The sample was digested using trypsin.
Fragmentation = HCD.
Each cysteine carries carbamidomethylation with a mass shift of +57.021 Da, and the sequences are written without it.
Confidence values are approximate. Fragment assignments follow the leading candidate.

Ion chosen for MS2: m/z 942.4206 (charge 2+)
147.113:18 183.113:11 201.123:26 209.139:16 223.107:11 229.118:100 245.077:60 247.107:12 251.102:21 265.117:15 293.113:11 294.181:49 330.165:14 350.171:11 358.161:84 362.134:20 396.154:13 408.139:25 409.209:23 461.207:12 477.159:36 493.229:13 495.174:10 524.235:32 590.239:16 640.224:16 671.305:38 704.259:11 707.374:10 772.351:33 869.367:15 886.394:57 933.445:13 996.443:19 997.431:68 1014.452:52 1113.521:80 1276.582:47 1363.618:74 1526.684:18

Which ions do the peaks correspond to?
{"y(1) +K": 147.11, "y(2) +F": 294.18, "y(3) +D": 409.21, "y(4) +D": 524.24, "y(5) +F": 671.31, "y(6) +T": 772.35, "y(7) +N": 886.39, "y(8) +Q": 1014.45, "y(9) +V": 1113.52, "y(10) +Y": 1276.58, "y(11) +S": 1363.62, "y(12) +Y": 1526.68, "b(2) +ID": 229.12, "b(3) +E": 358.16, "y(7)-17": 869.37, "y(8)-18": 996.44, "y(8)-17": 997.43, "a(2)": 201.12, "a(3)": 330.17, "internal YS-28": 223.11, "internal DE": 245.08, "internal YS": 251.10, "internal EY-28": 265.12, "internal EY": 293.11, "internal SYV": 350.17, "internal DEY": 408.14, "internal DEYS": 495.17}

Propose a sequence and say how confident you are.
IDEYSYVQNTFDDFK - secure, 99%